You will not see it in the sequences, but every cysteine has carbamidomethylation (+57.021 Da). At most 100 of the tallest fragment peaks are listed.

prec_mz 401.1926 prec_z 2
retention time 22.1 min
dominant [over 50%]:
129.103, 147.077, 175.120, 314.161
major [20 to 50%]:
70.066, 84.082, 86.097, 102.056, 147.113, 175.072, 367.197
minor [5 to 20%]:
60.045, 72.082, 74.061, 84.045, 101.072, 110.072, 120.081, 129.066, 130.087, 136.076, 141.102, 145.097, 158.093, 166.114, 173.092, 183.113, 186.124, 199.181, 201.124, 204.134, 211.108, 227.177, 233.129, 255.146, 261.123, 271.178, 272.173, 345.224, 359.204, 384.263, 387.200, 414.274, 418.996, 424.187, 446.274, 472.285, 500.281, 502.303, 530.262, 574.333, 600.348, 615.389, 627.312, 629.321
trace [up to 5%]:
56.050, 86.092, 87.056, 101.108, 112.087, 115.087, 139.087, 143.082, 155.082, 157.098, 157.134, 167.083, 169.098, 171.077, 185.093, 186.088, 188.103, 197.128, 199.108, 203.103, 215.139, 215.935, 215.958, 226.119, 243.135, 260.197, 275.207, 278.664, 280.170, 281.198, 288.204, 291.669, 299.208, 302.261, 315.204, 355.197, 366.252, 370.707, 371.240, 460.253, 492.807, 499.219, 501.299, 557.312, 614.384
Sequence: SSPYYGK (95%)
Mods: none
Elemental formula: C37H52N8O12
Monoisotopic mass: 800.3705 Da
Error: +0.2 ppm
Cleavages seen: 5 of 6
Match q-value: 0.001
Source protein: Similar to Solute carrier family 25 (Mitochondrial carrier citrate transporter), member 1 (Esi_0166_0030, D7FMB0)
Residues: 192-198
Organism: Ectocarpus siliculosus
Precursor neutral mass: 800.371 Da
Matched peaks: 60.05 (a1); 70.07 (immonium P); 84.08 (immonium K-NH3); 101.11 (immonium K); 129.10 (y1-H2O); 130.09 (y1-NH3); 136.08 (immonium Y); 147.08 (a2); 147.11 (y1); 175.07 (b2); 186.12 (y2-H2O); 204.13 (y2); 314.16 (y5^2); 367.20 (y3); 424.19 (int PYY); 530.26 (y4); 627.31 (y5)

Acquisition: Sample source (organism): Ectocarpus siliculosus. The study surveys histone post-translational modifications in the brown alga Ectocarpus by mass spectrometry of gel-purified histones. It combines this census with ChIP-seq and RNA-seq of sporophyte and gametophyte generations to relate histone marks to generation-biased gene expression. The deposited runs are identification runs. Cleavage enzyme: trypsin. The instrument in this experiment was Q Exactive HF-X; ions were fragmented by HCD.